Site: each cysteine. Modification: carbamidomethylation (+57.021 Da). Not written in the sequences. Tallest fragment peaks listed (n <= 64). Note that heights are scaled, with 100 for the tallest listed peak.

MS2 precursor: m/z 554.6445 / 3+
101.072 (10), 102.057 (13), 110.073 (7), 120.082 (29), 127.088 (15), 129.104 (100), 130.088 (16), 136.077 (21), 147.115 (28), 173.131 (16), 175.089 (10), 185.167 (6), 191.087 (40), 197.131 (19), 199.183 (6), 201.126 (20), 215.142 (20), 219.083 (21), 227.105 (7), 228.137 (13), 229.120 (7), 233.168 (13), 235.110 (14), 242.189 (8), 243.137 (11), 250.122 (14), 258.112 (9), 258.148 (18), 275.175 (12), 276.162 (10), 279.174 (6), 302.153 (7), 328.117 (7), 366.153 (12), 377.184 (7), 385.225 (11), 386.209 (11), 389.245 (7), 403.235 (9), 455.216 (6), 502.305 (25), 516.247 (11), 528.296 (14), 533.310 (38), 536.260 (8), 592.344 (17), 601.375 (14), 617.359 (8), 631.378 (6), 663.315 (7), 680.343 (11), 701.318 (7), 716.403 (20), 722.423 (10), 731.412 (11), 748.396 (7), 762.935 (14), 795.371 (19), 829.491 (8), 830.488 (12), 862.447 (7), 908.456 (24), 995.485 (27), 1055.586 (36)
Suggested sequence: M[Oxidation]AFIKPELDVVQQK - very strong, 99%
Elemental formula: C75H124N18O22S
Error: +15.5 ppm
Intensity explained: 53%
Taxon: Carnobacterium maltaromaticum
Measured neutral mass: 1660.912 Da
Residues the ladder does not order: M1-A2, P6-E7
Assignments:
101.072 10 immonium Q
102.057 13 immonium E
110.073 7 none
120.082 29 immonium F
127.088 15 none
129.104 100 y1-H2O
130.088 16 y1-NH3
136.077 21 none
147.115 28 y1
173.131 16 none
175.089 10 none
185.167 6 none
191.087 40 a2
197.131 19 none
199.183 6 none
201.126 20 none
215.142 20 none
219.083 21 b2
227.105 7 none
228.137 13 none
229.120 7 none
233.168 13 none
235.110 14 none
242.189 8 none
243.137 11 none
250.122 14 none
258.112 9 none
258.148 18 y2-NH3
275.175 12 y2
276.162 10 none
279.174 6 none
302.153 7 b3-CH4SO
328.117 7 none
366.153 12 b3
377.184 7 none
385.225 11 y3-H2O
386.209 11 y3-NH3
389.245 7 none
403.235 9 y3
455.216 6 none
502.305 25 y4
516.247 11 none
528.296 14 y9++
533.310 38 precursor-CH4SO+++
536.260 8 none
592.344 17 y10++
601.375 14 y5
617.359 8 none
631.378 6 none
663.315 7 none
680.343 11 none
701.318 7 none
716.403 20 y6
722.423 10 y12++
731.412 11 none
748.396 7 none
762.935 14 none
795.371 19 none
829.491 8 y7
830.488 12 none
862.447 7 none
908.456 24 none
995.485 27 none
1055.586 36 y9

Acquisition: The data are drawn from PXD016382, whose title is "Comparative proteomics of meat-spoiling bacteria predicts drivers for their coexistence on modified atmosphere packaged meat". The sample: material: bacterial cells; medium: meat simulation medium; time: exponential growth phase. Digestion of the proteins employed trypsin. Mass spectrometer Q Exactive HF-X, fragmentation HCD.